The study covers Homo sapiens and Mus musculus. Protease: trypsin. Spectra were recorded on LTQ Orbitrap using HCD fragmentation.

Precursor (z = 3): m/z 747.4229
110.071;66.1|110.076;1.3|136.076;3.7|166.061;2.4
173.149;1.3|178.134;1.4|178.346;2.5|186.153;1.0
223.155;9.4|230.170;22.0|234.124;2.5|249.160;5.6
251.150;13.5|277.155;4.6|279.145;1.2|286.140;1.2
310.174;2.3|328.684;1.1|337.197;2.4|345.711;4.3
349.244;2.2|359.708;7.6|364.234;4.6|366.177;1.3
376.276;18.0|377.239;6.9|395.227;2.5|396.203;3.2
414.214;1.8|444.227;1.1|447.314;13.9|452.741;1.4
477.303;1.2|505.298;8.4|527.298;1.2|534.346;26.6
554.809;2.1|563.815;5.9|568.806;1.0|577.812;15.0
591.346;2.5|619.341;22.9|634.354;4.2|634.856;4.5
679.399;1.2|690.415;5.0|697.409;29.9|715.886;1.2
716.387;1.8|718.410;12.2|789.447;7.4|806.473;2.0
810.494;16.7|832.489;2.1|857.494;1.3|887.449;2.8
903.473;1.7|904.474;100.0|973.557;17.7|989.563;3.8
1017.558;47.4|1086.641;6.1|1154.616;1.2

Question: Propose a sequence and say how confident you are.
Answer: [TMT6plex]-FQNVADLHLYLYSAK[TMT6plex] [confident, 99%]

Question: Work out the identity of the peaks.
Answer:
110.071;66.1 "imm H"|110.076;1.3 "n/a"|136.076;3.7 "imm Y"|166.061;2.4 "n/a"
173.149;1.3 "n/a"|178.134;1.4 "n/a"|178.346;2.5 "n/a"|186.153;1.0 "n/a"
223.155;9.4 "internal LH-CO"|230.170;22.0 "tag ion"|234.124;2.5 "n/a"|249.160;5.6 "internal LY-CO"
251.150;13.5 "internal LH"|277.155;4.6 "internal LY"|279.145;1.2 "n/a"|286.140;1.2 "internal VAD"
310.174;2.3 "n/a"|328.684;1.1 "n/a"|337.197;2.4 "n/a"|345.711;4.3 "n/a"
349.244;2.2 "a(1)"|359.708;7.6 "n/a"|364.234;4.6 "internal LHL"|366.177;1.3 "internal DLH"
376.276;18.0 "y(1)"|377.239;6.9 "b(1)"|395.227;2.5 "n/a"|396.203;3.2 "n/a"
414.214;1.8 "internal HLY"|444.227;1.1 "n/a"|447.314;13.9 "y(2)"|452.741;1.4 "n/a"
477.303;1.2 "a(2)"|505.298;8.4 "b(2)"|527.298;1.2 "internal LHLY"|534.346;26.6 "y(3)"
554.809;2.1 "n/a"|563.815;5.9 "n/a"|568.806;1.0 "b(8)-H2O++"|577.812;15.0 "b(8)++"
591.346;2.5 "a(3)"|619.341;22.9 "b(3)"|634.354;4.2 "b(9)++"|634.856;4.5 "b(9)++ iso1"
679.399;1.2 "y(4)-H2O"|690.415;5.0 "a(4)"|697.409;29.9 "y(4)"|715.886;1.2 "b(10)++"
716.387;1.8 "b(10)++ iso1"|718.410;12.2 "b(4)"|789.447;7.4 "b(5)"|806.473;2.0 "n/a"
810.494;16.7 "y(5)"|832.489;2.1 "n/a"|857.494;1.3 "n/a"|887.449;2.8 "b(6)-NH3"
903.473;1.7 "n/a"|904.474;100.0 "b(6)"|973.557;17.7 "y(6)"|989.563;3.8 "a(7)"
1017.558;47.4 "b(7)"|1086.641;6.1 "y(7)"|1154.616;1.2 "b(8)"

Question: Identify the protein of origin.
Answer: Glycine--tRNA ligase (GARS1, P41250, Homo sapiens), residues 365 to 379.

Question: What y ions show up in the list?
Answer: y1, y2, y3, y4, y5, y6 and y7.

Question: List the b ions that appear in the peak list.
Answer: b1, b2, b3, b4, b5, b6, b7, b8, b9 and b10.

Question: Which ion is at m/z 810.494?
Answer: Ion y(5) is the peak at m/z 810.494: the last 5 residues (LYSAK), charge 1+.